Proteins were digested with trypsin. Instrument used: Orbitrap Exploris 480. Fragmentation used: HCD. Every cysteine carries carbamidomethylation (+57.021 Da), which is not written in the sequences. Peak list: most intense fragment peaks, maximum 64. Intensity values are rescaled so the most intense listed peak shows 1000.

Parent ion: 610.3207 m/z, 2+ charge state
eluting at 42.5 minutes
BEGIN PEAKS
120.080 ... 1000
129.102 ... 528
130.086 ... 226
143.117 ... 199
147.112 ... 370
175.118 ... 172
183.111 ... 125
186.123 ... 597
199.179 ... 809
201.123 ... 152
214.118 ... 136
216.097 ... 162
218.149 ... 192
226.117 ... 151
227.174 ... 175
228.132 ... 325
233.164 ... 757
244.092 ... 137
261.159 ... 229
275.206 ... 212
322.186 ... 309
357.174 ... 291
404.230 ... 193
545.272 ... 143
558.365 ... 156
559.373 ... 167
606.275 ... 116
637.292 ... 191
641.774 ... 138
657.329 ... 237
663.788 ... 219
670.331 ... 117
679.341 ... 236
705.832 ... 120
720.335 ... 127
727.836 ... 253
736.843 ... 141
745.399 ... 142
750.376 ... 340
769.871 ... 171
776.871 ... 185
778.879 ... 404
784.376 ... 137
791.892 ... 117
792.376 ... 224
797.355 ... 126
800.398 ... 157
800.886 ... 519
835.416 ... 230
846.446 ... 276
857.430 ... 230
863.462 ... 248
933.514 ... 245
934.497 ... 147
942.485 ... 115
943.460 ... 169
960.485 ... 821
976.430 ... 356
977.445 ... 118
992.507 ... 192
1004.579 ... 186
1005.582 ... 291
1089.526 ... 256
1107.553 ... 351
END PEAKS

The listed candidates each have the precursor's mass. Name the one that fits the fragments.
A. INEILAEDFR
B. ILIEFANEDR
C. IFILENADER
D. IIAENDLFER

Chosen: A (INEILAEDFR). b and y ions matched: 8 for A, 2 for B, 2 for C and 3 for D.

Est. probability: 0.90
Peak annotations: 120.080 -> immonium F | 175.118 -> y1 | 228.132 -> b2 | 322.186 -> y2 | 357.174 -> b3 | 637.292 -> y5 | 750.376 -> y6 | 863.462 -> y7 | 992.507 -> y8 | 1089.526 -> y9-NH3